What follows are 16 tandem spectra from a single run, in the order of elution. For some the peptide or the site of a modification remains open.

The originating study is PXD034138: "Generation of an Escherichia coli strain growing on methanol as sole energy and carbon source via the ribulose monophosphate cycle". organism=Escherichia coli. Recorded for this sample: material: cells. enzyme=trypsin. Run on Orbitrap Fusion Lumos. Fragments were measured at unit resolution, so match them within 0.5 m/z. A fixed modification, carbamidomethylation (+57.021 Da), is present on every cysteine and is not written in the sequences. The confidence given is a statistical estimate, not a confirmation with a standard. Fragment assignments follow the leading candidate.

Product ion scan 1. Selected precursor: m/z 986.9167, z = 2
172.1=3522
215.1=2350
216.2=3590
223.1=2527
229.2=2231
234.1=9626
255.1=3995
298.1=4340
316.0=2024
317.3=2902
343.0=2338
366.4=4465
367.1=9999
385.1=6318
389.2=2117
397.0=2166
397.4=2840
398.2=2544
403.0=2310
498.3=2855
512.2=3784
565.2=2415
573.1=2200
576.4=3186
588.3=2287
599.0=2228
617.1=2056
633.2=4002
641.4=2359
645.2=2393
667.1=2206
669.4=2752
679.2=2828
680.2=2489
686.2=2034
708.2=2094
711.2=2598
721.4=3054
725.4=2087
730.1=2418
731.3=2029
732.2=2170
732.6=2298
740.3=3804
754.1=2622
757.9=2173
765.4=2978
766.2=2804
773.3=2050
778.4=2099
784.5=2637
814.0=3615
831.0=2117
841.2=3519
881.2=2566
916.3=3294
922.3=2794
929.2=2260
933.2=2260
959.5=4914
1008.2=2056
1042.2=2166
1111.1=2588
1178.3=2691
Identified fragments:
234.1	y2+
397.4	y3+
512.2	y4+
599.0	y5+
1042.2	y9+
215.1	b2+
316.0	b3+
403.0	b4+
679.2	b6+
298.1	b3-H2O+
385.1	b4-H2O+
498.3	b5-H2O+
ID: [+43.0058]-GNTSLYDHNNNTSDYSK, very likely
Elemental formula: C80H117N25O34 | Precursor error: -0.3 ppm | Matched intensity: 23% | Backbone bonds with an ion: 9 of 16 | Protein match: Protease 7 (ompT, P09169) | Protein positions: 281-297 | Order not shown by the fragments: G1-N2, L5-Y6, D7-H8, N9-T12, S16-K17

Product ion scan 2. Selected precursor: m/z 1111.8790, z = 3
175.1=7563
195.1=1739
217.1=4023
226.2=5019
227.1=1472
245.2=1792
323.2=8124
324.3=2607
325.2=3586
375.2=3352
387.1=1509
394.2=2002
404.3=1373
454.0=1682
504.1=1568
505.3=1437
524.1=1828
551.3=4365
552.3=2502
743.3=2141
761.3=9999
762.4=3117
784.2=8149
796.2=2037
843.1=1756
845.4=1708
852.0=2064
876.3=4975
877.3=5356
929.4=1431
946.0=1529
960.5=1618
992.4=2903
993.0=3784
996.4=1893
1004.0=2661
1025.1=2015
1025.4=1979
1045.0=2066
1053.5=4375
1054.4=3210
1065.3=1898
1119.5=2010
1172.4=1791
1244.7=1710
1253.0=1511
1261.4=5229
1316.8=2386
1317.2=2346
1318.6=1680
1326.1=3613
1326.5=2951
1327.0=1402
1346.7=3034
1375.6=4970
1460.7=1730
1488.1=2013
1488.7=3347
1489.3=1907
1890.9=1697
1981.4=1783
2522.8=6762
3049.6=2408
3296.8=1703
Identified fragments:
175.1	y1+
394.2	y7++
1045.0	y29+++
1488.1	b29++
1346.7	a14+
929.4	b10-NH3+ or b19-H2O++
ID: GSGDAQFVALQGSRN[+0.9840]GESLLADNMQDGVRIAR, long shot / GSGDAQFVALQGSRNGESLLADN[+0.9840]MQDGVRIAR, long shot / GSGDAQFVALQGSRNGESLLADNMQ[+0.9840]DGVRIAR, long shot
Same sequence; the site is what is uncertain.

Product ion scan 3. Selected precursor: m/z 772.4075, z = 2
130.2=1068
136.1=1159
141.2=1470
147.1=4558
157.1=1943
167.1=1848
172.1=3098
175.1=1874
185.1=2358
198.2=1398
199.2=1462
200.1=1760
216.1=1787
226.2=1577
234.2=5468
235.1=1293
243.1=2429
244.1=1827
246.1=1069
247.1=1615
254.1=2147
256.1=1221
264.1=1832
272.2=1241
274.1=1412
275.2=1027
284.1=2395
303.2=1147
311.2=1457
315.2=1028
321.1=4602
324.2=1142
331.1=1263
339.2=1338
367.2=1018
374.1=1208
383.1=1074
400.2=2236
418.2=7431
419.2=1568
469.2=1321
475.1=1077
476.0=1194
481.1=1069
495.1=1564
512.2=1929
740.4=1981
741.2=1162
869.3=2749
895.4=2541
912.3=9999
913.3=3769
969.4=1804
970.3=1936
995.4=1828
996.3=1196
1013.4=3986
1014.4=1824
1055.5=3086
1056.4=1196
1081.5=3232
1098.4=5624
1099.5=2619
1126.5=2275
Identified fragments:
147.1	y1+
234.2	y2+
321.1	y3+
418.2	y4+
172.1	b1+
243.1	b2+
512.2	b4+
740.4	b6+
912.3	b8+
1013.4	b9+
1126.5	b10+
216.1	y2-H2O+
400.2	y4-H2O+
339.2	b3-NH3+
495.1	b4-NH3+
895.4	b8-NH3+
995.4	b9-H2O+
419.2	y4+ iso1
913.3	b8+ iso1
996.3	b9-H2O+ iso1
1014.4	b9+ iso1
ID: [+43.0058]-QAIRVEGDTLPSSK, likely

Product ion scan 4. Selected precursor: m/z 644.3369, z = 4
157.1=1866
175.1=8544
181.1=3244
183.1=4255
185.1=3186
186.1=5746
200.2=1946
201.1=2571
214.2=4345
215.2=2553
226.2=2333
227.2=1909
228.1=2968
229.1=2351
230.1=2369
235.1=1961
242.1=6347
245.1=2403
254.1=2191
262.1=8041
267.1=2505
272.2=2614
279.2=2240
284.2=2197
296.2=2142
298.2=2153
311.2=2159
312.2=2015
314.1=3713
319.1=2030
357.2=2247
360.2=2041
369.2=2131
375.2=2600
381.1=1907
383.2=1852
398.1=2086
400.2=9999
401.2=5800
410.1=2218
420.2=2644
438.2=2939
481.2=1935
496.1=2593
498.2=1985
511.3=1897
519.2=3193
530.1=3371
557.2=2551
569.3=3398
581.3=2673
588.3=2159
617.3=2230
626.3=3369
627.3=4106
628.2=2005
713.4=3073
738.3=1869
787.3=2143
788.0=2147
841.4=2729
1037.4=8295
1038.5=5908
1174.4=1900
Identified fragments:
175.1	y1+
262.1	y2+
319.1	y3+
420.2	y4+
557.2	y5+
279.2	y5++
713.4	y7+
841.4	y8+
1037.4	y10+
519.2	y10++
787.3	y15++
375.2	b3+
588.3	b5+
157.1	y1-H2O+
357.2	y7++ or b3-H2O+
1038.5	y10+ iso1
ID: NM[+15.9949]INVALNN[+0.9840]GTLQHPVKGVHTGSR, likely / NM[+15.9949]INVALN[+0.9840]NGTLQHPVKGVHTGSR, long shot
Same sequence; the site is what is uncertain.
Protein match: Small ribosomal subunit protein uS5 (rpsE, P0A7W3) | Protein positions: 70-93

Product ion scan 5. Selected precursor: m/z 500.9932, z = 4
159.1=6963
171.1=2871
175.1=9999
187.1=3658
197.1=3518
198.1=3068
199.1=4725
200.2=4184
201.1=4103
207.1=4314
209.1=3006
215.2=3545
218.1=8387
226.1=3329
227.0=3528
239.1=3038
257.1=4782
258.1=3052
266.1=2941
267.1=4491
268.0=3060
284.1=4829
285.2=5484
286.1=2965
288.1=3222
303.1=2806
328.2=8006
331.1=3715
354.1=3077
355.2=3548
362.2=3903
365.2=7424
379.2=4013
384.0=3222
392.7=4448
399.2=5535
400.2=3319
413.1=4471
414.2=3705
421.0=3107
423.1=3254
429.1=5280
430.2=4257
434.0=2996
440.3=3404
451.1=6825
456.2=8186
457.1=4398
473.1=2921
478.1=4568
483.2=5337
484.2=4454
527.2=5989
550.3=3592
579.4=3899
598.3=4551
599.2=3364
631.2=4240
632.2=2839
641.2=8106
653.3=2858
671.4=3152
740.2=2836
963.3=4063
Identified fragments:
218.1	y2+
365.2	y3+
478.1	y4+
579.4	y5+
328.2	b2+
399.2	b3+
456.2	b4+
527.2	b5+
641.2	b6+
740.2	b7+
ID: [+43.0058]-FHAGANVGCGRDHTLFAK, long shot

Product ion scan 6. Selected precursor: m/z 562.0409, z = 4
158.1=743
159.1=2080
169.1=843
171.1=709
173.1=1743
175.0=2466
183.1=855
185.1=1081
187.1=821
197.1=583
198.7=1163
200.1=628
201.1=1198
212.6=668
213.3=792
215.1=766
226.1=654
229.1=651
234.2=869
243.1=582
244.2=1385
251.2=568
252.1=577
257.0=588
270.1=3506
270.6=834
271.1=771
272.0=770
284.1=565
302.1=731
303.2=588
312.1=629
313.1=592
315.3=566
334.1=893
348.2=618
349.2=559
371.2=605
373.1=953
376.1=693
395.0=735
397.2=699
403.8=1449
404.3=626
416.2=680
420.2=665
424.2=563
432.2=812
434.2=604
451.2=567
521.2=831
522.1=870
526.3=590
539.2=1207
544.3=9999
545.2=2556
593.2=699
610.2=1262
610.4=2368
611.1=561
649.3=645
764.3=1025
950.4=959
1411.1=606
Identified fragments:
420.2	y4+
521.2	y5+
649.3	y6+
764.3	y7+
432.2	y8++
950.4	y9+
200.1	b1+
424.2	b3+
212.6	b3++
539.2	b4+
270.1	b4++
610.2	b5+
522.1	b4-NH3+
593.2	b5-NH3+
403.8	b7-H2O++
ID: [+43.0058]-RSHDALTAVTSLSVDKTSGEK, very likely
Elemental formula: C92H157N29O36 | Precursor error: -0.0 ppm | Matched intensity: 23% | Backbone bonds with an ion: 10 of 20 | Protein match: Large ribosomal subunit protein bL32 (rpmF, P0A7N5) | Protein positions: 17-37 | Order not shown by the fragments: S2-H3, L6-L12, S18-K21

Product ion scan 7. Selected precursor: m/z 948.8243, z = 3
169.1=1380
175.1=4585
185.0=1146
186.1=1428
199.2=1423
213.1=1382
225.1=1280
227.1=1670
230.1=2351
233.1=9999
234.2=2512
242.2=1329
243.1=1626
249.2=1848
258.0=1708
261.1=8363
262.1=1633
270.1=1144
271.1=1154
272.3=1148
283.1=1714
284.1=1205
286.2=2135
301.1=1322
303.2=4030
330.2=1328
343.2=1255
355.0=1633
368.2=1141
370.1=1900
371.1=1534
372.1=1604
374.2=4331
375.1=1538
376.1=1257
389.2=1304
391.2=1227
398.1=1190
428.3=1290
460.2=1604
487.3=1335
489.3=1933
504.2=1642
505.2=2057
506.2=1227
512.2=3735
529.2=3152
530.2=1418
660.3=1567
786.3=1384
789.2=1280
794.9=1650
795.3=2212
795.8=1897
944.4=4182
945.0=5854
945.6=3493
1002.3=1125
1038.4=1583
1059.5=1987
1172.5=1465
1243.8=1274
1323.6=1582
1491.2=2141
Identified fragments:
175.1	y1+
303.2	y2+
529.2	y4+
660.3	y5+
1038.4	y8+
1323.6	y10+
795.3	y13++
944.4	y16++
1002.3	y17++
1059.5	y18++
1172.5	y20++
242.2	b2+
286.2	y2-NH3+
512.2	y4-NH3+
225.1	b2-NH3+
530.2	y4+ iso1
ID: IKPYLLNN[+0.9840]GQNPPAREHLQMPEQR, likely / IKPYLLNNGQNPPAREHLQ[+0.9840]MPEQR, long shot / IKPYLLNNGQN[+0.9840]PPAREHLQMPEQR, long shot
Same sequence; the site is what is uncertain.
Protein match: Succinate dehydrogenase iron-sulfur subunit (sdhB, P07014) | Protein positions: 117-140

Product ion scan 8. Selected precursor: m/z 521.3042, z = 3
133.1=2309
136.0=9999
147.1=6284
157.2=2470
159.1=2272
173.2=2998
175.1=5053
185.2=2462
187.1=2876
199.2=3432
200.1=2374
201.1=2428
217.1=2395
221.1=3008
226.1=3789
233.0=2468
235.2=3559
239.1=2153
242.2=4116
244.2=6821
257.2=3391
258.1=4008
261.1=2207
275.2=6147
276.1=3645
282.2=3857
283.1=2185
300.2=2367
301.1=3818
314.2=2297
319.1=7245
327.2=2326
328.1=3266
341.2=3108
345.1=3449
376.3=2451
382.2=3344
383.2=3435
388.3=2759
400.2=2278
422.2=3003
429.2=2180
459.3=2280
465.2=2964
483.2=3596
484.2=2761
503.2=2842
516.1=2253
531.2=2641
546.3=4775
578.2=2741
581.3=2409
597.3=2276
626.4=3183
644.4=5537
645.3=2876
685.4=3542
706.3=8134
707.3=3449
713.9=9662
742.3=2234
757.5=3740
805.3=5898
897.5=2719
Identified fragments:
147.1	y1+
275.2	y2+
388.3	y3+
459.3	y4+
546.3	y5+
706.3	y6+
805.3	y7+
217.1	b2+
345.1	b3+
173.2	b3++
531.2	b5+
757.5	b7+
257.2	y2-H2O+
327.2	b3-H2O+
626.4	b6-H2O+
644.4	b6+ or b12++
707.3	y6+ iso1
ID: TN[+0.9840]KVSLIVCSALKK, very likely
Elemental formula: C68H124N18O21S | Precursor error: -0.1 ppm | Matched intensity: 30% | Backbone bonds with an ion: 10 of 13 | Protein match: Thermoresistant gluconokinase (gntK, P46859) | Protein positions: 79-92 | Order not shown by the fragments: T1-N2, V4-S5

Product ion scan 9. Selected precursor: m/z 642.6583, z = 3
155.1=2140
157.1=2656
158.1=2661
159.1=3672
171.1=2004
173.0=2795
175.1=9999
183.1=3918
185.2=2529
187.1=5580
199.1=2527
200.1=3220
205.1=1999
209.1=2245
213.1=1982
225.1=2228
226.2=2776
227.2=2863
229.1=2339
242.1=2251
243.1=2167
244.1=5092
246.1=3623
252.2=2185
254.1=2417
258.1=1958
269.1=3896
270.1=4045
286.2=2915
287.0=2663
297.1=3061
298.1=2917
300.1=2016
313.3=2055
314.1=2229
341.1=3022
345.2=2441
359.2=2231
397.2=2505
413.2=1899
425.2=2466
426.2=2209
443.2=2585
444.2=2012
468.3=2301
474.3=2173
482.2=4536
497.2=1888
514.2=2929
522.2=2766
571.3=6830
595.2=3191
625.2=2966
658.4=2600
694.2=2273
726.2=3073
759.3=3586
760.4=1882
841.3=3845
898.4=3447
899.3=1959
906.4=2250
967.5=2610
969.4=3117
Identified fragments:
175.1	y1+
246.1	y2+
345.2	y3+
474.3	y4+
571.3	y5+
286.2	y5++
658.4	y6+
759.3	y7+
906.4	y8+
242.1	b2+
841.3	b15++
157.1	y1-H2O+
158.1	y1-NH3+
229.1	y2-NH3+
225.1	b2-NH3+
397.2	b4-NH3+
760.4	y7+ iso1
ID: LKN[+0.9840]GYQDSLFTSPEVAR, very likely / LKNGYQ[+0.9840]DSLFTSPEVAR, long shot
Same sequence; the site is what is uncertain.
Elemental formula: C85H132N22O29 | Precursor error: +0.0 ppm | Matched intensity: 30% | Backbone bonds with an ion: 9 of 16 | Protein match: Glucose-1-phosphatase (agp, P19926) | Protein positions: 265-281 | Order not shown by the fragments: L1-K2, N3-L9

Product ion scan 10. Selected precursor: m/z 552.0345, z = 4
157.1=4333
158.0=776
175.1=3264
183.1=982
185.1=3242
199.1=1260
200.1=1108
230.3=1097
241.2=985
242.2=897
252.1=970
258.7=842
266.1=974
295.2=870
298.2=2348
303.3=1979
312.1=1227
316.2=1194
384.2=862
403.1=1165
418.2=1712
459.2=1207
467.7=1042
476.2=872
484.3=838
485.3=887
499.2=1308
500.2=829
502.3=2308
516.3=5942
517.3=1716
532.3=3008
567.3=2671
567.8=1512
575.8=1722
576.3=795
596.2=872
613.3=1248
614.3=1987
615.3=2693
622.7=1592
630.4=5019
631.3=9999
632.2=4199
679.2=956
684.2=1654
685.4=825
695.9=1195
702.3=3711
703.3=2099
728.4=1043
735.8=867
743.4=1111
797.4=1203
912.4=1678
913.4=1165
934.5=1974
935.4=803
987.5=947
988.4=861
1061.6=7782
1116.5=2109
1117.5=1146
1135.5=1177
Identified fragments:
175.1	y1+
312.1	y2+
459.2	y3+
230.3	y3++
516.3	y4+
258.7	y4++
631.3	y5+
316.2	y5++
702.3	y6+
384.2	b4+
499.2	b5+
613.3	b6+
934.5	b9+
467.7	b9++
567.3	b11++
157.1	y1-H2O+
295.2	y2-NH3+
614.3	y5-NH3+
183.1	b2-NH3+
596.2	b6-NH3+
743.4	b14-H2O++
684.2	b7+ or y6-H2O+
695.9	b13++ or y12-H2O++
797.4	b8+ or y7-H2O+
517.3	y4+ iso1
632.2	y5+ iso1
703.3	y6+ iso1
935.4	b9+ iso1
ID: KAAIDNAIHQAQELAN[+0.9840]GFHR, very likely
Elemental formula: C95H149N31O30 | Precursor error: +0.1 ppm | Matched intensity: 50% | Backbone bonds with an ion: 11 of 19 | Protein match: Uncharacterized protein YggE (yggE, P0ADS7) | Protein positions: 159-178 | Order not shown by the fragments: K1-I4, A7-H9, Q10-A11, Q12-L14

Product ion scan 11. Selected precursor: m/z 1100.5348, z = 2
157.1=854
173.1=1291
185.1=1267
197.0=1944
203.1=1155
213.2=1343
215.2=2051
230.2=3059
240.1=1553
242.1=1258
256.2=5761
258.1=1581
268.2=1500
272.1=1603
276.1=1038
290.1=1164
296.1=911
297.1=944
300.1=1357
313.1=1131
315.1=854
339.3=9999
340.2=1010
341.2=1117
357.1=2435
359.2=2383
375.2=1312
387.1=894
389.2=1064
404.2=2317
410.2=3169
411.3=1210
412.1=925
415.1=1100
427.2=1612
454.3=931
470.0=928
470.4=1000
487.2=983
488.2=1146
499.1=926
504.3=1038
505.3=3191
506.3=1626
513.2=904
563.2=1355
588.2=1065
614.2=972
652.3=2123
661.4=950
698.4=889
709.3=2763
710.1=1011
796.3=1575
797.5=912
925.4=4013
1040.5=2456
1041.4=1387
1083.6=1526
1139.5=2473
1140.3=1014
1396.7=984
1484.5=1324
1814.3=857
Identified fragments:
276.1	y2+
404.2	y3+
505.3	y4+
652.3	y5+
709.3	y6+
796.3	y7+
925.4	y8+
1040.5	y9+
1139.5	y10+
1396.7	y13+
256.2	b2+
357.1	b3+
258.1	y2-H2O+
387.1	y3-NH3+
488.2	y4-NH3+
661.4	y12-H2O++
339.3	b3-H2O+
410.2	b4-H2O+
487.2	a5+ or y4-H2O+
411.3	b4-H2O+ iso1
710.1	y6+ iso1
797.5	y7+ iso1
1041.4	y9+ iso1
ID: [+43.0058]-VITASDSSGTVVDESGFTKEK, very likely
Elemental formula: C92H150N24O38 | Precursor error: +0.3 ppm | Matched intensity: 51% | Backbone bonds with an ion: 12 of 20 | Protein match: NADP-specific glutamate dehydrogenase (gdhA, P00370) | Protein positions: 258-278 | Order not shown by the fragments: V1-I2, A4-S8, G9-V11, E20-K21

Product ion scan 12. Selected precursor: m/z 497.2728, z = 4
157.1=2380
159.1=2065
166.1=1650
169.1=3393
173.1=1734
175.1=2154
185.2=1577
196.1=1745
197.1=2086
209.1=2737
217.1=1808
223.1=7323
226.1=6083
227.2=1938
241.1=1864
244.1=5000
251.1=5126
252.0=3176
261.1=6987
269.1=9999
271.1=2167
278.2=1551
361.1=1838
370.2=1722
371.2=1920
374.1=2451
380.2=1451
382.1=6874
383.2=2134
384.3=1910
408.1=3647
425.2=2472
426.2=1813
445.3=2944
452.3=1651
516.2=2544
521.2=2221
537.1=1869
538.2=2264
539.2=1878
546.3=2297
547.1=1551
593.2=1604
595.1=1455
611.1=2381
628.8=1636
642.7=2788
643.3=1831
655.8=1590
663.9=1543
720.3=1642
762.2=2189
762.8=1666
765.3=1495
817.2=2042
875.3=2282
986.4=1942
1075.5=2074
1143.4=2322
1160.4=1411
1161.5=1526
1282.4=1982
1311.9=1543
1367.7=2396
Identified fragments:
261.1	y2+
374.1	y3+
445.3	y4+
223.1	y4++
546.3	y5+
408.1	y8++
157.1	b1+
425.2	b3+
538.2	b4+
244.1	y2-NH3+
ID: [+43.0058]-LMHIHENRPGVLTALNK, toss-up

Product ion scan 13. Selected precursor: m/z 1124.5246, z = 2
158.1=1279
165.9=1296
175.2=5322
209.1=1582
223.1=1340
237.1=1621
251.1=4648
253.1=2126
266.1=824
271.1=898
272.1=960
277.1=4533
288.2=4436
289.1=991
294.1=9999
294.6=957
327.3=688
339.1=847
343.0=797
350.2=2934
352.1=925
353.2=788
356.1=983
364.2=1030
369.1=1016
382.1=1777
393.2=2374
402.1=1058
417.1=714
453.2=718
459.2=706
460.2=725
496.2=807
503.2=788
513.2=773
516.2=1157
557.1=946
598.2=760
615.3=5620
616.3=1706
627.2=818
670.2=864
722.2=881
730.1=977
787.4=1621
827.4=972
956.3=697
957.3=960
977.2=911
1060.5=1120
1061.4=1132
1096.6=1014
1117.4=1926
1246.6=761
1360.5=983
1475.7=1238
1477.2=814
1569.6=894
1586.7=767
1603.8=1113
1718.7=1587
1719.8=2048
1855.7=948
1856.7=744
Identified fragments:
175.2	y1+
288.2	y2+
417.1	y3+
516.2	y4+
615.3	y5+
787.4	y7+
1117.4	y10+
1246.6	y11+
1360.5	y12+
1603.8	y14+
1718.7	y15+
1855.7	y16+
294.1	b2+
393.2	b3+
158.1	y1-NH3+
271.1	y2-NH3+
1586.7	y14-NH3+
277.1	b2-NH3+
513.2	b4-NH3+
627.2	b5-H2O+
266.1	a2+
616.3	y5+ iso1
1719.8	y15+ iso1
1856.7	y16+ iso1
ID: [+43.0058]-LHVHDENNECGIGDVVEIR, likely

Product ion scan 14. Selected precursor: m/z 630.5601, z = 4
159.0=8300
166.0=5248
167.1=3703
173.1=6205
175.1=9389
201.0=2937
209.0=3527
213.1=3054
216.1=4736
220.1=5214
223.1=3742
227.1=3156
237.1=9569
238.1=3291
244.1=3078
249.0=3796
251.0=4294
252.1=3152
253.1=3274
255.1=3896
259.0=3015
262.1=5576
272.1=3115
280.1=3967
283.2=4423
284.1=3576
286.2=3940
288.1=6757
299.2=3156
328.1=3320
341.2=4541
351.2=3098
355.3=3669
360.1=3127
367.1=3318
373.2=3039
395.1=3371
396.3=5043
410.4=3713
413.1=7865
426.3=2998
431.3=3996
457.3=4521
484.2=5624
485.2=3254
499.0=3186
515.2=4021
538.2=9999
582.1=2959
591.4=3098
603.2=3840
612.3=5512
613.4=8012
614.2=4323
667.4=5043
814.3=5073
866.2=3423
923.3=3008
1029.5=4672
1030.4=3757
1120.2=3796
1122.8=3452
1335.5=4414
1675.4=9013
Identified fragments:
175.1	y1+
288.1	y2+
213.1	y3++
538.2	y4+
667.4	y5+
814.3	y6+
1029.5	y8+
237.1	b2+
351.2	b3+
582.1	b10++
209.0	a2+
159.0	imm(W)
1030.4	y8+ iso1
ID: VHNSGHWTQN[+0.9840]GASISQFELHLR, very likely / VHNSGHWTQ[+0.9840]NGASISQFELHLR, long shot
Same sequence; the site is what is uncertain.
Elemental formula: C110H163N35O34 | Precursor error: +0.4 ppm | Matched intensity: 26% | Backbone bonds with an ion: 10 of 21 | Protein match: N5-carboxyaminoimidazole ribonucleotide synthase (purK, P09029) | Protein positions: 243-264 | Order not shown by the fragments: V1-H2, S4-N10, G11-I14, S15-Q16

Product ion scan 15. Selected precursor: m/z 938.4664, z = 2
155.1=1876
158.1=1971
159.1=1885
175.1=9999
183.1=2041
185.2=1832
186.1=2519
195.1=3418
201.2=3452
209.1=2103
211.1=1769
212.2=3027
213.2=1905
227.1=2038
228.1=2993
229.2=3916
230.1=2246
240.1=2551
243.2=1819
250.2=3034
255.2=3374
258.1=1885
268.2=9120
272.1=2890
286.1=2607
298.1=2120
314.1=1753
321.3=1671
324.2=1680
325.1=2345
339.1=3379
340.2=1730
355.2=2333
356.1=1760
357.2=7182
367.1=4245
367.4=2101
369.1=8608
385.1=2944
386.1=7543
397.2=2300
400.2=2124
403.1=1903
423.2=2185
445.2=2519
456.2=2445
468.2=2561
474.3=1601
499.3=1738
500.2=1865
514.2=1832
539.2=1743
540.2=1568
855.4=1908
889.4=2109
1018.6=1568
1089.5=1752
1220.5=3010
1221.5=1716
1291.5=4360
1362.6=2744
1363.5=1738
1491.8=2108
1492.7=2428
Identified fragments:
175.1	y1+
386.1	y3+
499.3	y4+
889.4	y7+
1018.6	y8+
1089.5	y9+
1220.5	y10+
1291.5	y11+
1362.6	y12+
1491.8	y13+
286.1	b2+
385.1	b3+
514.2	b4+
272.1	y2-NH3+
369.1	y3-NH3+
268.2	b2-H2O+
367.1	b3-H2O+
258.1	a2+
357.2	a3+
158.1	b1+ or y1-NH3+
1221.5	y10+ iso1
1363.5	y12+ iso1
1492.7	y13+ iso1
ID: [+27.9949]-EKVEAAMAELNYIPNR, likely

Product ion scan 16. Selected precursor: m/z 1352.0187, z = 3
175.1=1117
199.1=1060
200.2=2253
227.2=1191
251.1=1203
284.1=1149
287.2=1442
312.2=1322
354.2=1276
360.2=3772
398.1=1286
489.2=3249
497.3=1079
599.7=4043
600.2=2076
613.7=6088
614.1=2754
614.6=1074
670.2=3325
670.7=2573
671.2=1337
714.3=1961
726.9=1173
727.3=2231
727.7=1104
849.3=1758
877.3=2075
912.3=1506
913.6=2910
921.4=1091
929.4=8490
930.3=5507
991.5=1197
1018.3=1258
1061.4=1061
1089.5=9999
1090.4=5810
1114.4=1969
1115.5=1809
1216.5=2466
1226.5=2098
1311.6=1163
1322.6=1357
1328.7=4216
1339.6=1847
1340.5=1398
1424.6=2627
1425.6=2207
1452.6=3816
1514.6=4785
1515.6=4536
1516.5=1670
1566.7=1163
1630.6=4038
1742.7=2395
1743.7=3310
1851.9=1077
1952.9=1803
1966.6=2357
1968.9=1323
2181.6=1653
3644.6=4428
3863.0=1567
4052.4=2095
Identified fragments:
175.1	y1+
360.2	y3+
489.2	y4+
929.4	y8+
1114.4	y10+
1328.7	y12+
1514.6	y14+
1742.7	y16+
921.4	y17++
1216.5	y22++
200.2	b2+
287.2	b3+
714.3	b7+
877.3	b8+
1089.5	b10+
1226.5	b11+
613.7	b11++
1339.6	b12+
670.2	b12++
1452.6	b13+
727.3	b13++
1952.9	b18+
600.2	y5-H2O+
912.3	y8-NH3+
1322.6	b12-NH3+
1424.6	a13+
1311.6	a12+ or y12-NH3+
930.3	y8+ iso1
1090.4	b10+ iso1
1340.5	b12+ iso1
1515.6	y14+ iso1
ID: AQSLASRYPDHLIIGSDQVCVLDGEITGKPLTEENAR selected as M+1, near certain
Elemental formula: C173H282N50O60S | Matched intensity: 62% | Backbone bonds with an ion: 19 of 36 | Protein match: 7-methyl-GTP pyrophosphatase (yceF, P58626) | Protein positions: 53-89 | Order not shown by the fragments: A1-Q2, L4-R7, P9-D10, I14-G15, S16-Q18, V19-C20, L22-D23, G24-E25, I26-T27, G28-K29, P30-E33, N35-A36